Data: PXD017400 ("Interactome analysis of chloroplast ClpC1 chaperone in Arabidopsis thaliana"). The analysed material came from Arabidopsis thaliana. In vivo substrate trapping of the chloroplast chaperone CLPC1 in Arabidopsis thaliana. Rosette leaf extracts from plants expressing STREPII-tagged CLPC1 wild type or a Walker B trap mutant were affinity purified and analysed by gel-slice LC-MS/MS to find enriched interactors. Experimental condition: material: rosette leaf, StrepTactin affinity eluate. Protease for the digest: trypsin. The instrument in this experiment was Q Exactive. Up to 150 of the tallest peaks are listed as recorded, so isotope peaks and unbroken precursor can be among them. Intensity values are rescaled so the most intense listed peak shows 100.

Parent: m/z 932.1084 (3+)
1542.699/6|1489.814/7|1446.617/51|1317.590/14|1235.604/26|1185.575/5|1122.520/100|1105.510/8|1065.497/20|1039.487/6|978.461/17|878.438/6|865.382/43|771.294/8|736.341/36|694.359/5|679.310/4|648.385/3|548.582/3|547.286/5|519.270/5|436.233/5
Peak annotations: {"436.233": "y4+", "679.310": "y6+", "736.341": "y7+", "865.382": "y8+", "978.461": "y9+", "1065.497": "y10+", "1122.520": "y11+", "1235.604": "y12+", "547.286": "b6+", "694.359": "b7+", "1039.487": "b11+", "1317.590": "b13+", "1446.617": "b14+", "1105.510": "y11-NH3+", "1542.699": "b15-NH3+"}
Leading candidate: FVGSGVFGSNSYDELIGSLEGNEGFGR
Confidence: 99%
Modifications: none
Elemental formula: C123H180N32O43
Calculated monoisotopic mass: 2793.2882 Da
Bond coverage: 13 of 26
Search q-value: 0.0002
Order not fixed by the main ion series: F1-V6, G8-S11, Y12-D13, N22-E23, G24-R27